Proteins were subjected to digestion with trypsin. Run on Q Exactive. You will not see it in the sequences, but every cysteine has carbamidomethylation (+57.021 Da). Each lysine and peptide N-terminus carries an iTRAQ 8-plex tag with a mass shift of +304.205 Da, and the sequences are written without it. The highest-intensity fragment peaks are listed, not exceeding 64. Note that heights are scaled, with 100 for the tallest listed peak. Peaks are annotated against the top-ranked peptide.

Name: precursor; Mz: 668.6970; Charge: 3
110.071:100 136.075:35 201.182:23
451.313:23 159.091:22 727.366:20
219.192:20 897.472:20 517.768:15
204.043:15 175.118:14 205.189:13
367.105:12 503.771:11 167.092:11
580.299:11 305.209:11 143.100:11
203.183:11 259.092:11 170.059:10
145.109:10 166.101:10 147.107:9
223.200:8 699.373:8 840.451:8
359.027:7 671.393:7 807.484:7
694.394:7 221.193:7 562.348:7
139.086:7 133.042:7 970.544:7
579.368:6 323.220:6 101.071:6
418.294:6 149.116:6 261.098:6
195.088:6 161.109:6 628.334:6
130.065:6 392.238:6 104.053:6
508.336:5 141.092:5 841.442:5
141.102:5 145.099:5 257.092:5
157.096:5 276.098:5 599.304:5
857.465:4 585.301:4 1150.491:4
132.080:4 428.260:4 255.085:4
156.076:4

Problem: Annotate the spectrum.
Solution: y1 +K at 451.313 | y2 +Q at 579.368 | y3 +D at 694.394 | y4 +L at 807.484 | y5 +Y at 970.544 | b1 +S at 392.238 | b3 +MG at 580.299 | b4 +F at 727.366 | b5 +I at 840.451 | b6 +G at 897.472 | b7^2+ +H at 517.768 | b8^2+ +Y at 599.304 | y2-17 at 562.348 | a4 at 699.373 | int. GH-28 at 167.092 | int. GH at 195.088 | imm Q at 101.071 | imm M at 104.053 | imm H at 110.071 | imm Y at 136.075 | cleaved tag at 305.209

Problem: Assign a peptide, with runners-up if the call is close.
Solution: SMGFIGHYLDQK (0.99)

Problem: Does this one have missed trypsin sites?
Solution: No site was missed.